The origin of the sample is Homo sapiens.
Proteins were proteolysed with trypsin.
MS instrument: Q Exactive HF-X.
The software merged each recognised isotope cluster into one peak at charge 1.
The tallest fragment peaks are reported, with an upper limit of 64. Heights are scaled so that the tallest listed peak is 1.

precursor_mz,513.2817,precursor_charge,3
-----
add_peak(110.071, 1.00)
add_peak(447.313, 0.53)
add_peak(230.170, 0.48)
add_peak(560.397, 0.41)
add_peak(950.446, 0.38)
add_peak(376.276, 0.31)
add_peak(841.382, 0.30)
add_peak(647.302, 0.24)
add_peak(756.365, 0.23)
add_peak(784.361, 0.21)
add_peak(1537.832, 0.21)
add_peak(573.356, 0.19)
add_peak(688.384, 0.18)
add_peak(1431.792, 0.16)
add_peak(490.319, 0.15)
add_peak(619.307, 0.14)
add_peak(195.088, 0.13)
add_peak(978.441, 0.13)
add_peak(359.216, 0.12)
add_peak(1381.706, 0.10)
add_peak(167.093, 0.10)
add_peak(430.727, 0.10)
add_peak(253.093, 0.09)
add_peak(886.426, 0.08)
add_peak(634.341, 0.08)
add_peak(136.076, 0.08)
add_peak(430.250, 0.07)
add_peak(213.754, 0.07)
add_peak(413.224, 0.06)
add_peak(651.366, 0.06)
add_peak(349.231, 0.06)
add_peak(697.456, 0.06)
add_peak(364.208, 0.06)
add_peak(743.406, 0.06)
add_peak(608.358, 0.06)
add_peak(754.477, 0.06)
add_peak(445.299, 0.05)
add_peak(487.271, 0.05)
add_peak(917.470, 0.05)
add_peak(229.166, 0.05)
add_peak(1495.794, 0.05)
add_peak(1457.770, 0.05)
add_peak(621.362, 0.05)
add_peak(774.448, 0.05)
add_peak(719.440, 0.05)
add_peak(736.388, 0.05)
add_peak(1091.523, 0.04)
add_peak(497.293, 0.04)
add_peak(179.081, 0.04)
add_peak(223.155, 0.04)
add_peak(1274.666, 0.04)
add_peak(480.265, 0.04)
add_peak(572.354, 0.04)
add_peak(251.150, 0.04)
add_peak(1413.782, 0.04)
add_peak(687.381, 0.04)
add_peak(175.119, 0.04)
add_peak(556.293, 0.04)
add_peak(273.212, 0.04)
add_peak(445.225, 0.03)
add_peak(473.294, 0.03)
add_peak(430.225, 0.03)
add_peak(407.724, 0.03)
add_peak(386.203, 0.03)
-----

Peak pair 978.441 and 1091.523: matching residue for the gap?
Here the gap is 113.082, a match for leucine or isoleucine (L/I) with its residue mass of 113.084.

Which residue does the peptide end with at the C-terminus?
Lysine, symbol K.

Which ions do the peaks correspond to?
110.07 = H immonium | 447.31 = y2 | 230.17 = cleaved tag | 560.40 = y3 | 950.45 = a7 | 376.28 = y1 | 841.38 = b6 | 647.30 = b4 | 756.37 = a5 | 784.36 = b5 | 1537.83 = p | 619.31 = a4 | 195.09 = HG internal | 978.44 = b7 | 167.09 = HG-CO internal | 430.25 = b2 | 349.23 = y4^2+ | 697.46 = y4 | 754.48 = y5 | 487.27 = b3 | 1091.52 = b8 | 223.16 = HL-CO internal | 251.15 = HL internal | 273.21 = a1

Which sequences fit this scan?
1. [+229.1629]-AEGC[+57.0215]HGHLAK[+229.1629] (prob. 99%)

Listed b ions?
b2, b3, b4, b5, b6, b7 and b8.

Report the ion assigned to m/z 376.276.
m/z 376.276 is identified as y1, representing the last residue (K), charge 1+.